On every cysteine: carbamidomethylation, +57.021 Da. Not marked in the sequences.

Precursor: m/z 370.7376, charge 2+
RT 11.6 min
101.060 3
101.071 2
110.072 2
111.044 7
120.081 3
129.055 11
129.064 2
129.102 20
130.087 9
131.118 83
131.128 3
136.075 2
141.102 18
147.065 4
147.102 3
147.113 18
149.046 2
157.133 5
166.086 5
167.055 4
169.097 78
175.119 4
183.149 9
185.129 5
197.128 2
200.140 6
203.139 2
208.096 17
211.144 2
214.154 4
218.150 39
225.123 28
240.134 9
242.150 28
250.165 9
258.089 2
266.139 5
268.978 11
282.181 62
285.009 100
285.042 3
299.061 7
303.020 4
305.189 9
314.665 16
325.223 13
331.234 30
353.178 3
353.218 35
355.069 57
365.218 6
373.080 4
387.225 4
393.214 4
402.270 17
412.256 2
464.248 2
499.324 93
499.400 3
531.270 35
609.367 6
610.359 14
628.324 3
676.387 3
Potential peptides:
#1 IQPALAK (near certain, 98%)
Elemental formula: C34H61N9O9; Share of listed intensity explained: 42%; Cleavages seen: 5 of 6; Source protein: Nucleoside diphosphate kinase 6 (CHLRE_16g654300v5, Q69B19); Taxon: Chlamydomonas reinhardtii; Neutral mass: 739.461 Da; Order not fixed by the main ion series: I1-Q2
Peak identities: 101.071 imm. Q, 129.102 y1-H2O, 130.087 y1-NH3, 147.113 y1, 200.140 y2-H2O, 214.154 a2, 218.150 y2, 225.123 b2-NH3, 242.150 b2, 250.165 y5++, 282.181 int PAL, 331.234 y3, 353.218 int PALA, 393.214 b4-NH3, 402.270 y4, 499.324 y5, 610.359 y6-NH3

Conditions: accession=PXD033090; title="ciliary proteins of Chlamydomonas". The biological source of the sample is Chlamydomonas reinhardtii. The study asks how different transition zone proteins control the protein composition of cilia in Chlamydomonas reinhardtii. Cilia were isolated from wild type and three transition zone mutants (tctn1, cep290, nphp4) and profiled by label-free proteomics. Sample details: strain: 21gr (CC-1690, mt+); genotype: wild type; material: cilia. Enzyme: trypsin. Precursors were fragmented using HCD; instrument: Q Exactive HF.